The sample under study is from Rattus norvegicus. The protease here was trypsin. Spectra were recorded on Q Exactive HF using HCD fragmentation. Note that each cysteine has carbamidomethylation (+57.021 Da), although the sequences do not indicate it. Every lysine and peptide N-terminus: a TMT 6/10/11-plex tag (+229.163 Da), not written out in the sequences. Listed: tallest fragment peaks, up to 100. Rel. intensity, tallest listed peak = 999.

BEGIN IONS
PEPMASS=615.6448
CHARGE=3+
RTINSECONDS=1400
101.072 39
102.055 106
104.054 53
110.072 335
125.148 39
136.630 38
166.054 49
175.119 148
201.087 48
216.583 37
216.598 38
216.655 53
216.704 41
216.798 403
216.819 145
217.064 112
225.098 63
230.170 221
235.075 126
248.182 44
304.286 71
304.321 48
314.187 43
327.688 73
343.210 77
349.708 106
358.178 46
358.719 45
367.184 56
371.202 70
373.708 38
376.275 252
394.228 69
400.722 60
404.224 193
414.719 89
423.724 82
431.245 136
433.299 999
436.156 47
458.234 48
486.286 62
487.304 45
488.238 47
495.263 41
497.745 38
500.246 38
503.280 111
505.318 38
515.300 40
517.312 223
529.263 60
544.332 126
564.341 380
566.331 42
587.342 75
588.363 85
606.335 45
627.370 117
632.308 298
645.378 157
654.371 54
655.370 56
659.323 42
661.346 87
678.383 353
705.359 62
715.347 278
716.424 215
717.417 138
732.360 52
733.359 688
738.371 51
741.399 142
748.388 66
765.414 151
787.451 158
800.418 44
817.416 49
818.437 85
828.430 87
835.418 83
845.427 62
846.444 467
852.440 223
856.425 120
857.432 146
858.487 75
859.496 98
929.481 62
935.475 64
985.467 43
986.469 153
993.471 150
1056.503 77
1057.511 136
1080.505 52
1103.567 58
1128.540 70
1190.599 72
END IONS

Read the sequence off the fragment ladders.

The 3+ precursor ion, m/z 615.6448, has neutral mass 1843.913 Da.

y ladder (C-terminus first), start = water + proton (19.018):
y1 376.275: +357.257 = K(+229.16)
y2 433.299: +57.024 = G
y3 564.341: +131.042 = M
y4 678.383: +114.042 = N
y5 765.414: +87.031 = S
y6 852.440: +87.026 = S
Spacing between the final y ion and MH+: 992.48 = a gap of unknown composition

b fragments, read from the N-terminus, starting with one proton (1.007):
b 632.308: +631.301 = a gap of unknown composition
b 733.359: +101.051 = T
b 846.444: +113.085 = L/I
b 993.471: +147.027 = M(+15.99)
b 1080.505: +87.034 = S

Sequence with mass gaps: <631.301>TLM(+15.99)SSNMGK. L is written for L/I.

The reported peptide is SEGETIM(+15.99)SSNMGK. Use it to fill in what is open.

631.301: (+229.16)-SEGE, 631.302 by calculation
Total: 1843.906 Da calculated, 1843.913 Da from the precursor.

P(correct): 0.99
Fragment matches: E immonium = 102.055, M immonium = 104.054, cleaved tag = 230.170, y1 = 376.275, y2 = 433.299, y7²⁺ = 500.246, y3 = 564.341, b4 = 632.308, y4-NH3 = 661.346, y4 = 678.383, a5 = 705.359, b5-H2O = 715.347, b5 = 733.359, y5-NH3 = 748.388, y5 = 765.414, b6-H2O = 828.430, y6-NH3 = 835.418, b6 = 846.444, y6 = 852.440, b7-CH4SO = 929.481, b7 = 993.471, b8 = 1080.505